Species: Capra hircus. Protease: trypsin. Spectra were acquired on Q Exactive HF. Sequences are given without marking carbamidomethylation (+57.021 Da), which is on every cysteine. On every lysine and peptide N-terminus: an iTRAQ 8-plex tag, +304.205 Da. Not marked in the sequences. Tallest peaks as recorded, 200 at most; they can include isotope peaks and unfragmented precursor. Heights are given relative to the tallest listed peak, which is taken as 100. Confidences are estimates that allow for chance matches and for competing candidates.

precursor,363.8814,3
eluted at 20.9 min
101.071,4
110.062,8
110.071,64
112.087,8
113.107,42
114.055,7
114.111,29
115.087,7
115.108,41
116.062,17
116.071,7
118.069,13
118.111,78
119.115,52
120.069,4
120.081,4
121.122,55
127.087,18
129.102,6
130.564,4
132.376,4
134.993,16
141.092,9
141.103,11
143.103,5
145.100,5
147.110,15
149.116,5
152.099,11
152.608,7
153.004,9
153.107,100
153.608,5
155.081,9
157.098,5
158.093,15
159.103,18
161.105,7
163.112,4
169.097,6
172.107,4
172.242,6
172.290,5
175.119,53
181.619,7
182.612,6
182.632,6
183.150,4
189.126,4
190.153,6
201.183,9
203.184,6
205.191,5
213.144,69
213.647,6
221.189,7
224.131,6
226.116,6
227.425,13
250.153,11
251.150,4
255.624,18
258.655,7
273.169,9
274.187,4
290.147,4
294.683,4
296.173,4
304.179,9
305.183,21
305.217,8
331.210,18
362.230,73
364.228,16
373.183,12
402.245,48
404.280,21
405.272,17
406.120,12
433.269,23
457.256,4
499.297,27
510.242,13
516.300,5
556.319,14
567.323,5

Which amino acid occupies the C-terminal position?
Arginine [R].

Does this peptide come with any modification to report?
No modifications to list.

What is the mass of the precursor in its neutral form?
1088.622 Da, found by subtracting 1.00728 from the m/z and multiplying the difference by 3.

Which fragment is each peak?
175.12 (y1), 274.19 (y2), 331.21 (y3), 402.25 (y4), 499.30 (y5), 250.15 (y5++), 556.32 (y6), 362.23 (b1), 433.27 (b2), 158.09 (y1-NH3), 516.30 (b3-H2O), 405.27 (a2), 226.12 (GPA internal), 112.09 (imm. R-NH3), 113.11 (reporter), 114.11 (reporter), 115.11 (reporter), 118.11 (reporter), 119.12 (reporter), 121.12 (reporter)

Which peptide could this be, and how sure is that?
GATGPAGVR (near certain)

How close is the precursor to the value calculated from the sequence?
The m/z calculates to 363.8821, so the error is -2.0 ppm.

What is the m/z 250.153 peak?
Peak at m/z 250.153, assigned y5++: the last 5 residues (PAGVR), charge 2+.